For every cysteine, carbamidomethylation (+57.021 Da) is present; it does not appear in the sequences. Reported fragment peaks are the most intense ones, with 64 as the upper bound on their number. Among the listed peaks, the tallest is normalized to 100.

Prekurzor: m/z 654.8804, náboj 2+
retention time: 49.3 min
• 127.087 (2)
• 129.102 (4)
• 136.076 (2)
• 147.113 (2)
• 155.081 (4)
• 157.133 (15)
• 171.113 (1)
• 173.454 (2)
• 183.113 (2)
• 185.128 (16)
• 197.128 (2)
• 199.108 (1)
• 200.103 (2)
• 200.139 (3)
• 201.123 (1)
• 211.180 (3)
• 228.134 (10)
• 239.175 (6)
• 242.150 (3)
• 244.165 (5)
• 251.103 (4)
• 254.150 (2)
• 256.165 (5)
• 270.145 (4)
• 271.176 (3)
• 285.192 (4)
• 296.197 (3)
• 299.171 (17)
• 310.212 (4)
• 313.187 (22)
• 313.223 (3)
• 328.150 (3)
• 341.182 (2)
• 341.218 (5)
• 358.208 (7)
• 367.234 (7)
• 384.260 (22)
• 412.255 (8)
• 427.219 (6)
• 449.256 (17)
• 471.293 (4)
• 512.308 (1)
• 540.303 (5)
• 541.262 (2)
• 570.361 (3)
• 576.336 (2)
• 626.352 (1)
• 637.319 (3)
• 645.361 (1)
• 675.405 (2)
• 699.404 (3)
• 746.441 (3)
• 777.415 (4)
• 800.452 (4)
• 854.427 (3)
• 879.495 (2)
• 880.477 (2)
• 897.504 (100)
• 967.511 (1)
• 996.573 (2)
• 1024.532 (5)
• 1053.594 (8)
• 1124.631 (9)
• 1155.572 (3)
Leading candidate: ALAGVPTEVLNPK (99%)
PTMs: none | Explained intensity: 76% | Backbone bonds with an ion: 11 of 12 | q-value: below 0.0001 | Taxon: Sulfurospirillum multivorans | Neutral mass: 1307.746 Da
Labelled peaks:
129.102,y(1)-H2O
147.113,y(1)
157.133,a(2)
171.113,PT-CO internal
185.128,b(2)
197.128,VP internal
199.108,PT internal
200.139,LN-CO internal
228.134,LN internal
242.150,LAG internal
244.165,y(2)
254.150,GVP internal
256.165,b(3)
285.192,a(4)
313.187,b(4)
328.150,PTE internal
341.182,y(3)-NH3
341.218,LAGV internal
358.208,y(3)
384.260,a(5)
412.255,b(5)
427.219,VPTE internal
449.256,y(8)²⁺
471.293,y(4)
540.303,PTEVL internal
570.361,y(5)
699.404,y(6)
800.452,y(7)
879.495,y(8)-H2O
880.477,y(8)-NH3
897.504,y(8)
996.573,y(9)
1053.594,y(10)
1124.631,y(11)
Probably co-isolated: KYGVTLDPNTEAVATLGSK (3+, m/z 655.35): y(6) 576.336, y(7) 675.405, y(8) 746.441, b(7) 777.415

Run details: The study's record names Sulfurospirillum multivorans and Sulfurospirillum cavolei NBRC 109482. Proteomics of Sulfurospirillum multivorans and Sulfurospirillum cavolei to study fermentative hydrogen production. Cells were grown on pyruvate alone (fermentation) or pyruvate with fumarate as electron acceptor (respiration), and their proteomes were compared to identify the hydrogenase and enzymes involved in fermentation. Experimental condition: material: cells; extract: crude extract, short SDS gel cleanup. Digest: trypsin. How were the spectra acquired? On Orbitrap Fusion, using HCD.